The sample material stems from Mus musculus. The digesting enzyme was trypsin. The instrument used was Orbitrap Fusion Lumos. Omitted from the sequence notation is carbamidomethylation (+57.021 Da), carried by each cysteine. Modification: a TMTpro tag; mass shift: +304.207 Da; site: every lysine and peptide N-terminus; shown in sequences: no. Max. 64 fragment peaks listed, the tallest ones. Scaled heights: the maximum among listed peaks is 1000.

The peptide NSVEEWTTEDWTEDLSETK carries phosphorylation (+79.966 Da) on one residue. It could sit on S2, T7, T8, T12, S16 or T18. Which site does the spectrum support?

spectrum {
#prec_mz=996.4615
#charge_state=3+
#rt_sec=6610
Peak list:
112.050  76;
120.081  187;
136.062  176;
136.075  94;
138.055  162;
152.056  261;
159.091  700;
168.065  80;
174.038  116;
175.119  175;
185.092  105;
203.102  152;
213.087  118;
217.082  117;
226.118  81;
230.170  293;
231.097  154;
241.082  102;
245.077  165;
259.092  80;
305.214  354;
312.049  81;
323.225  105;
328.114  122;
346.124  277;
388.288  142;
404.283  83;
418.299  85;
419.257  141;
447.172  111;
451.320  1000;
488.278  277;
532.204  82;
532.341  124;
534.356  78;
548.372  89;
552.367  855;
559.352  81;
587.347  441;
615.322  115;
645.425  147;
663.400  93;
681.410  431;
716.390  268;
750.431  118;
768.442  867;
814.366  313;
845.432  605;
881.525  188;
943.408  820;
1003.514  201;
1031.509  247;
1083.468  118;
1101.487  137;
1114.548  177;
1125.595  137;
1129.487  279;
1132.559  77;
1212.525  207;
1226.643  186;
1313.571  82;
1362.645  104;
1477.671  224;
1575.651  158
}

Answer: S2 (NS(+79.97)VEEWTTEDWTEDLSETK). Judged by b4 at 814.366, b5 at 943.408 and b6 at 1129.487, the fit is to S2 and not to T7. For b4 at 814.366, b5 at 943.408 and b6 at 1129.487, S2 gives a match and placement on T8 gives none. The signal assigned to b4 at 814.366, b5 at 943.408 and b6 at 1129.487 is compatible with S2 and not with T12.

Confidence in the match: very strong, 99%
What each peak is: 159.091 is W immonium; 185.092 is int TT-H2O; 203.102 is int TT; 213.087 is int TE-H2O; 217.082 is int SE; 231.097 is int TE; 241.082 is int EE-H2O; 245.077 is int ED; 259.092 is int EE; 305.214 is whole tag; 328.114 is int TED-H2O; 346.124 is int TED; 419.257 is b1; 447.172 is int TTED; 451.320 is y1; 488.278 is b2-H3PO4; 532.204 is int TEDW; 534.356 is y2-H2O; 552.367 is y2; 587.347 is b3-H3PO4; 663.400 is y3-H2O; 681.410 is y3; 716.390 is b4-H3PO4; 750.431 is y4-H2O; 768.442 is y4; 814.366 is b4; 845.432 is b5-H3PO4; 881.525 is y5; 943.408 is b5; 1031.509 is b6-H3PO4; 1101.487 is a6; 1125.595 is y7; 1129.487 is b6; 1132.559 is b7-H3PO4; 1212.525 is b7-H2O; 1226.643 is y8; 1313.571 is b8-H2O; 1362.645 is b9-H3PO4; 1477.671 is b10-H3PO4; 1575.651 is b10